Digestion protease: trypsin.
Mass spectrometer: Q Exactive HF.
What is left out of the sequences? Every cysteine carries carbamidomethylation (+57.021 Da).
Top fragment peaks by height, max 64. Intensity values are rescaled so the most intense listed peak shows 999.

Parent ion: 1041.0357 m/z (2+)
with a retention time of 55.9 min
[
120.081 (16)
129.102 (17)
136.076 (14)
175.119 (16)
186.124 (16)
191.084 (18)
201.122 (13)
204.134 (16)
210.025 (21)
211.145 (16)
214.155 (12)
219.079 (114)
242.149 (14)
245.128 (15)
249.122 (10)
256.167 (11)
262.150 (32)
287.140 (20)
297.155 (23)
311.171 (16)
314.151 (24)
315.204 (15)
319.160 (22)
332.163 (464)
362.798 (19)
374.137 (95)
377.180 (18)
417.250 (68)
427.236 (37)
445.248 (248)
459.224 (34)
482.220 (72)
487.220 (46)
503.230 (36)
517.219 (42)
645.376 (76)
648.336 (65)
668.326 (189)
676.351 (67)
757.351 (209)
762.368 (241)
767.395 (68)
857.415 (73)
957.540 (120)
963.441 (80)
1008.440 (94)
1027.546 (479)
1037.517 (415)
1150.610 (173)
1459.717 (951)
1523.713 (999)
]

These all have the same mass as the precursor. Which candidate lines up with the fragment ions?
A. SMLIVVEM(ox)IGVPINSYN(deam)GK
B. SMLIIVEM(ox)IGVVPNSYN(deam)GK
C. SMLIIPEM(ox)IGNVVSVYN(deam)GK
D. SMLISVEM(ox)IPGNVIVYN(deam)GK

C

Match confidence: 98%
Peaks accounted for:
y1-H2O 129.102
imm. Y 136.076
y2-H2O 186.124
a2 191.084
y2 204.134
int(IP) 211.145
b2 219.079
b3-H2O 314.151
y3 319.160
b3 332.163
int(PEM(ox)) 374.137
a4 417.250
b4-H2O 427.236
b4 445.248
y4 482.220
int(IPEM(ox)) 487.220
y6 668.326
y14²⁺ 762.368
y7 767.395
y10 1037.517
y11 1150.610
y14 1523.713